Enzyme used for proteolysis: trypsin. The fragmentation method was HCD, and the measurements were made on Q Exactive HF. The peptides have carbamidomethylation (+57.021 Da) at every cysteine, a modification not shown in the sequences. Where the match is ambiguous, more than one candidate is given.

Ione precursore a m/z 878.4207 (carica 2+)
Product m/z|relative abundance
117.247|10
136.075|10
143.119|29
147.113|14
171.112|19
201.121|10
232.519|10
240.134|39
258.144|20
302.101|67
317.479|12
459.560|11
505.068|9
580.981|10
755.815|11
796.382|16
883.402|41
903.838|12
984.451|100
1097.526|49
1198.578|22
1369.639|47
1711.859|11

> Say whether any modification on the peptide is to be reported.
No, none to report.

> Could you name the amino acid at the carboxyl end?
Residue: lysine (K).

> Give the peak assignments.
147.113 y1; 883.402 y7; 984.451 y8; 1097.526 y9; 1198.578 y10; 1369.639 y12; 171.112 b2; 258.144 b3; 240.134 b3-H2O; 143.119 a2; 201.121 int. LS; 136.075 Y immonium

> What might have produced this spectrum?
GLSEGNTITSYEDLEK 0.99

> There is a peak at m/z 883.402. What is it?
m/z 883.402 represents y7, namely the last 7 residues (SYEDLEK), charge 1+.

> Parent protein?
(thale cress) hypothetical protein (AT9943_LOCUS12928, A0A7G2EV96), residues 195 to 210 (shared; other genes: 4).